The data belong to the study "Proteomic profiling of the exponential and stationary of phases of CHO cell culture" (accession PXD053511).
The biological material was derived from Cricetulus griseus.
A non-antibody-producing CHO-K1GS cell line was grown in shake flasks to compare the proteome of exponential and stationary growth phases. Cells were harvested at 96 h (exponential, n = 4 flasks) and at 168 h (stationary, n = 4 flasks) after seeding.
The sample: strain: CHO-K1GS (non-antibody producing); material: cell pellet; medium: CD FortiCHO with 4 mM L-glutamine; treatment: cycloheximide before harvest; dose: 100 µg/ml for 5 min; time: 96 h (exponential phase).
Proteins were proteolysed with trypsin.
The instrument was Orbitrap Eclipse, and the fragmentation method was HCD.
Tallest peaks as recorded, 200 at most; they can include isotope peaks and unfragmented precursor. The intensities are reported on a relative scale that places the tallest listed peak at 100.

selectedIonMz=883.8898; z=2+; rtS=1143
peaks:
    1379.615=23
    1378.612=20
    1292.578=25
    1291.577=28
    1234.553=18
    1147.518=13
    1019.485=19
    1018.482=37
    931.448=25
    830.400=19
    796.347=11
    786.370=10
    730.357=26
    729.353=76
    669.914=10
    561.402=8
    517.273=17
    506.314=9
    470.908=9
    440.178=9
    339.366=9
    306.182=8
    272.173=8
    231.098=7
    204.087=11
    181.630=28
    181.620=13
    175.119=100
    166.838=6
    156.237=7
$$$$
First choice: ASTESGSESTTPDSSAPR [confident]
Modified residues: none
Chemical formula: C68H111N21O34
Calculated monoisotopic mass: 1765.7602 Da
Precursor mass error: +2.7 ppm
Share of listed intensity explained: 78%
Cleavages seen: 11 of 17
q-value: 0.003
Source protein: 28S ribosomal protein S28, mitochondrial isoform X2 (Mrps28, A0A8C2MIG0)
Protein positions: 29-46
Taxon: Cricetulus griseus
Observed mass: 1765.765 Da
Peptide ends: one end was not made by the enzyme
Residues whose order the peaks leave open: A1-E4, P12-D13, S14-A16
Labelled peaks:
175.119	y1
729.353	y7
1018.482	y10
1291.577	y13
730.357	y7+i
931.448	y9
1292.578	y13+i
1379.615	y14+i
1378.612	y14
830.400	y8
1019.485	y10+i
1234.553	y12
517.273	y5
1147.518	y11
796.347	y16-NH3²⁺
272.173	y2
231.098	internal TE